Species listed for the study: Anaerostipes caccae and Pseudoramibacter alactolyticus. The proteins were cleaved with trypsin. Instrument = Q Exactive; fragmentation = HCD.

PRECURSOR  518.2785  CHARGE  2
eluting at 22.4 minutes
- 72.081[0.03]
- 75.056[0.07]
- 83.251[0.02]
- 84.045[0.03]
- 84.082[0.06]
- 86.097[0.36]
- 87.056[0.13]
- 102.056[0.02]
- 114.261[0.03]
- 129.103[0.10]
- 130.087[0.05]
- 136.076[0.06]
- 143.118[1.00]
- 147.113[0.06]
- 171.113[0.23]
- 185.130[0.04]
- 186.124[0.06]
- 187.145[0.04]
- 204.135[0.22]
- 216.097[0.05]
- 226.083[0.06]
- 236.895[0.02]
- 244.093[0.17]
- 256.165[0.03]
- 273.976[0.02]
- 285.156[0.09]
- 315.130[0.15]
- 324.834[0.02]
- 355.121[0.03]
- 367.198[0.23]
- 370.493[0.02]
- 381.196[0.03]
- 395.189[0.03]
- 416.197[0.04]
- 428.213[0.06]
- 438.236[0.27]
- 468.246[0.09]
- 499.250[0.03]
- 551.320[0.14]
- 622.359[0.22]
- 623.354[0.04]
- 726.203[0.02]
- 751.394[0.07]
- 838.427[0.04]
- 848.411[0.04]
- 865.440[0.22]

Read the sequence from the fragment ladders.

Precursor m/z = 518.2785, charge = 2+, neutral mass = 1034.542 Da.

y ladder, read from the C-terminal end, beginning with water plus a proton (19.018):
y1 147.113: +128.095 = K
y2 204.135: +57.022 = G
y3 367.198: +163.063 = Y
y4 438.236: +71.038 = A
y5 551.320: +113.084 = L/I
y6 622.359: +71.039 = A
y7 751.394: +129.035 = E
y8 865.440: +114.046 = N
Last y ion to whole peptide (MH+): 170.11 = possibly A + V, or G + L/I

b series from the N-terminal end, starting value H+ (1.007):
b2 171.113: +170.106 = possibly A + V, or G + L/I
b3 285.156: +114.043 = N

Sequence with mass gaps: [gap 170.106]NEALAYGK. L is written for L/I.

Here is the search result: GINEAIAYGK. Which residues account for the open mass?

GI accounts for the 170.106 gap (calc. 170.106).
The whole peptide comes to 1034.540 Da, against 1034.542 measured.

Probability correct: 0.99
What each peak is: E-H2O immonium (84.045); K-NH3 immonium (84.082); L/I immonium (86.097); N immonium (87.056); E immonium (102.056); y_1-H2O (129.103); y_1-NH3 (130.087); Y immonium (136.076); a_2 (143.118); y_1 (147.113); b_2 (171.113); AI internal (185.130); y_2-H2O (186.124); y_2 (204.135); NE-CO internal (216.097); NE-H2O internal (226.083); NE internal (244.093); AIA internal (256.165); b_3 (285.156); NEA internal (315.130); y_3 (367.198); INEA internal (428.213); y_4 (438.236); y_5 (551.320); y_6 (622.359); y_7 (751.394); y_8-NH3 (848.411); y_8 (865.440)